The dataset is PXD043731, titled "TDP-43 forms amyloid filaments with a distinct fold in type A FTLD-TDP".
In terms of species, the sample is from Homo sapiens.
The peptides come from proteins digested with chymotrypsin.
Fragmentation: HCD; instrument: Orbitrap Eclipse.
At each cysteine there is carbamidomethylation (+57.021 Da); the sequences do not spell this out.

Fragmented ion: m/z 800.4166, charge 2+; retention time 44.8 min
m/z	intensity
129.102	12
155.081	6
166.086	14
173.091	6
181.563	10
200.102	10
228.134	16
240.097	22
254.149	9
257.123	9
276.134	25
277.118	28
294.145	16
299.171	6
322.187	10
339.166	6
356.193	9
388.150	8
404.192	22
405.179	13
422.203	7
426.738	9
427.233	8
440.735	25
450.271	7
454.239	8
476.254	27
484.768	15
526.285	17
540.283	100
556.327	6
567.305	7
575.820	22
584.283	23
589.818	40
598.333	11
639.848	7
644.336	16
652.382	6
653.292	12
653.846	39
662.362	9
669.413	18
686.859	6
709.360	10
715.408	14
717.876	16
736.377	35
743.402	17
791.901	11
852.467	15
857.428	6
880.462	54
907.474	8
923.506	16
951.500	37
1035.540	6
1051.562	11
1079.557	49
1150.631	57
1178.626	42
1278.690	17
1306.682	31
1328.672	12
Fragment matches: {"b10(2+)": 540.283, "a11": 1150.631, "b8": 880.462, "b10": 1079.557, "b11": 1178.626, "b11(2+)": 589.818, "b12(2+)": 653.846, "b9": 951.500, "b12": 1306.682, "y2-NH3": 277.118, "b9(2+)": 476.254, "y2-H2O": 276.134, "b8(2+)": 440.735, "y3-H2O": 404.192, "b7": 743.402, "a12": 1278.690, "b6": 644.336, "a9": 923.506, "b13(2+)": 717.876, "y2": 294.145, "QV internal": 228.134, "a8": 852.467, "y1": 166.086, "a7": 715.408, "y3-NH3": 405.179, "y11": 1328.672, "a10": 1051.562, "p-NH3(2+)": 791.901, "AQ internal": 200.102, "b13-NH3(2+)": 709.360, "QVQ internal": 356.193, "b3-H2O": 254.149, "QQ internal": 257.123, "AQVQ internal": 427.233, "y3": 422.203, "y7": 857.428, "b2": 173.091, "AQV internal": 299.171, "b2-H2O": 155.081}
Proposed sequence: ATVSERVHAQVQQF
Match confidence: secure
Modifications: none; Formula: C69H110N22O22; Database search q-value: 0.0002; Protein match: WASH complex subunit 5 (WASHC5, Q12768); Observed mass: 1598.819 Da; Order not fixed by the main ion series: A1-T2, S4-R6